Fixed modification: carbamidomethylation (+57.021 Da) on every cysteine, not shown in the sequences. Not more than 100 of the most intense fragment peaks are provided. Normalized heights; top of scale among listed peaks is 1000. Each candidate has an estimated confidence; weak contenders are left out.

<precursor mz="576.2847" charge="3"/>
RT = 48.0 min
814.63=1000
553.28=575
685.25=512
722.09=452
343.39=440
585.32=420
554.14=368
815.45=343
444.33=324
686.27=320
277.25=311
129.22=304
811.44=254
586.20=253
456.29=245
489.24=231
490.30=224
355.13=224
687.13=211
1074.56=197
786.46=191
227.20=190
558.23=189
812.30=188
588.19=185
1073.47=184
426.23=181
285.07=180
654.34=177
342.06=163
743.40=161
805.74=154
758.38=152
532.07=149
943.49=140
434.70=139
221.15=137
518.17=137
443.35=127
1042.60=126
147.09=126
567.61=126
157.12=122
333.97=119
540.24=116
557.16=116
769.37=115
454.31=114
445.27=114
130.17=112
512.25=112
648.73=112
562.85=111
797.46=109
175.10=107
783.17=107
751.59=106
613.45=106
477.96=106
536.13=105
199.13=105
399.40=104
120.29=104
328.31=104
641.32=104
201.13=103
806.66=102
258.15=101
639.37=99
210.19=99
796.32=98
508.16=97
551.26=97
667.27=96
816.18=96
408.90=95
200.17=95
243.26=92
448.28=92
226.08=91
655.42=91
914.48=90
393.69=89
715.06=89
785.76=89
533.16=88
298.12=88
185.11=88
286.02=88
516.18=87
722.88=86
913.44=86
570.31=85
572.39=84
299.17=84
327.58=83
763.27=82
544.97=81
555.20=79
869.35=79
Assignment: [Formyl]-GIRVMPEFDTPGHSR (prob. 75%)
Measured neutral mass: 1725.832 Da
Peak identities: 175.10 -> y1 | 456.29 -> y4 | 553.28 -> y5 | 277.25 -> y5^2 | 654.34 -> y6 | 769.37 -> y7 | 199.13 -> b2 | 355.13 -> b3 | 454.31 -> b4 | 585.32 -> b5 | 811.44 -> b7 | 1073.47 -> b9 | 157.12 -> y1-18 | 655.42 -> y6 iso1

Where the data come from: Sampled organism(s): Sus scrofa domesticus. The study asks which proteins in seminal plasma extracellular vesicles relate to sperm motility in boars. Eight Duroc boars were split into high and low sperm motility groups (four each), and vesicle proteomes were compared by label-free LC-MS/MS alongside whole-transcriptome sequencing. Sample conditions: strain: Duroc; material: seminal plasma extracellular vesicles; method: nano-LC C18, Orbitrap Fusion Lumos, positive mode, data-dependent acquisition. The digest was prepared with trypsin. These are HCD spectra. Low-resolution MS/MS; allow 0.5 m/z on fragment masses.